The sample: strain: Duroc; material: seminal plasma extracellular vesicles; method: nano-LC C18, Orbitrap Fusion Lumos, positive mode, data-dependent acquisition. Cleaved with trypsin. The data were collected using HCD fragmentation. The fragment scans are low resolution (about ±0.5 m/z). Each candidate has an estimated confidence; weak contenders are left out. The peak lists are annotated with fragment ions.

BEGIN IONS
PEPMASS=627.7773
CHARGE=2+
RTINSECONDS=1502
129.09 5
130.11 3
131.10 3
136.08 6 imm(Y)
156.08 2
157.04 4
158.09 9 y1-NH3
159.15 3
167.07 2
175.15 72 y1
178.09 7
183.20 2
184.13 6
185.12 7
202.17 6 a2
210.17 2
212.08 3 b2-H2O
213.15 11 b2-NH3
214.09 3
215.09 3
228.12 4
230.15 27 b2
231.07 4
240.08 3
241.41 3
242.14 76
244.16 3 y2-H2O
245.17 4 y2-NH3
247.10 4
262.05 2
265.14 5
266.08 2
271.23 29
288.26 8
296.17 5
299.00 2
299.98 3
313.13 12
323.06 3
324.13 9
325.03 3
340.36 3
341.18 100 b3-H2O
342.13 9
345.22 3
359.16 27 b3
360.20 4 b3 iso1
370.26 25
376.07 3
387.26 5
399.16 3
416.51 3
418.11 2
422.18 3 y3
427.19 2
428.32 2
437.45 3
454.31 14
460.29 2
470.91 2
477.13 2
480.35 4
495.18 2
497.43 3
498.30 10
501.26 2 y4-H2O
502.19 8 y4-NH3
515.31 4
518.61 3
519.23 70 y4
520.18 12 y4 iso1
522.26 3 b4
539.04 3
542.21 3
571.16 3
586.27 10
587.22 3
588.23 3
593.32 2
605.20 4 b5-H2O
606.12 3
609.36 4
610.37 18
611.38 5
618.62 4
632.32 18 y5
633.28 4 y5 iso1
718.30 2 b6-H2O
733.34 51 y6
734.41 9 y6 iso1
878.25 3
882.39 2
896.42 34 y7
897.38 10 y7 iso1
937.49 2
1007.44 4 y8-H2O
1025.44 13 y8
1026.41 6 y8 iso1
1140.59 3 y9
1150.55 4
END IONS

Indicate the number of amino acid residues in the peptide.
Peptide length = 10 residues.

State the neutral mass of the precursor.
1253.540 Da, which is the difference m/z − 1.00728 multiplied by 2.

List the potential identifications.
{"NDEYTLPC[Carbamidomethyl]SR": "99%"}

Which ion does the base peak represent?
m/z 341.18 is assigned as b3-H2O, that is, the first 3 residues (NDE), charge 1+ after loss of water.